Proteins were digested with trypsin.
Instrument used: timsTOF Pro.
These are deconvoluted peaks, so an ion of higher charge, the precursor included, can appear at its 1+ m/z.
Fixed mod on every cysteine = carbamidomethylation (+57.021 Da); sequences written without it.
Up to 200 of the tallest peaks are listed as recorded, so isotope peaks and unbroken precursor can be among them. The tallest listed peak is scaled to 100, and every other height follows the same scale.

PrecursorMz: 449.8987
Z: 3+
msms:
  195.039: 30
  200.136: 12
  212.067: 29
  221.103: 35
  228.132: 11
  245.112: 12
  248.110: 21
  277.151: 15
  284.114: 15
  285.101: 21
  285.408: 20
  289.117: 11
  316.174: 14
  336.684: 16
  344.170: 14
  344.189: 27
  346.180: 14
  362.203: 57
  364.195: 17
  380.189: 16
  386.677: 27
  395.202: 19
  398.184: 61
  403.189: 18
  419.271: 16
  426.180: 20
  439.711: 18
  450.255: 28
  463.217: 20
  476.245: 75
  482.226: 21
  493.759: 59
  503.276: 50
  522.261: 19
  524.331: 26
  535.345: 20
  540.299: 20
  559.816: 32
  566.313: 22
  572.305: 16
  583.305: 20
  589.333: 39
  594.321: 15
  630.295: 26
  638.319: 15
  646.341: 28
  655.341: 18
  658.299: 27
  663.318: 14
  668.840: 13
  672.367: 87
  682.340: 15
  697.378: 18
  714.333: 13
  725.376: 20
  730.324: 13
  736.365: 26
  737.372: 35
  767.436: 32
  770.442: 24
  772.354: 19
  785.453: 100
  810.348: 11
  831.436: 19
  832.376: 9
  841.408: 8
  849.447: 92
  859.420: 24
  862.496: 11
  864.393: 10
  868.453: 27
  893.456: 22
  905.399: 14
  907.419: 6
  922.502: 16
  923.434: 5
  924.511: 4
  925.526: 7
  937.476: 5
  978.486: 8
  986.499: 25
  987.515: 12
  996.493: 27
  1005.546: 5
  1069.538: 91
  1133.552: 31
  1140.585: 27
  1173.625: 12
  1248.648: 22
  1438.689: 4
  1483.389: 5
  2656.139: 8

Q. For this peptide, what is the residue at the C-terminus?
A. K (lysine).

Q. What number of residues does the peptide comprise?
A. Residues: 11.

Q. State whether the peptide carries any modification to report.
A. Yes. Reportable: oxidation on M3 and oxidation on M6.

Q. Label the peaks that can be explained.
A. 344.170 (b3-H2O) | 344.189 (y3-H2O) | 362.203 (y3) | 398.184 (internal IM[Oxidation]H) | 476.245 (y4) | 493.759 (y8++) | 572.305 (y5-NH3) | 589.333 (y5) | 672.367 (y6-CH4SO) | 736.365 (y6) | 785.453 (y7-CH4SO) | 831.436 (y7-H2O) | 849.447 (y7) | 986.499 (b8) | 1133.552 (y9)

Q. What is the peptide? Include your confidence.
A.
1) TIM[Oxidation]HLM[Oxidation]INNTK | near certain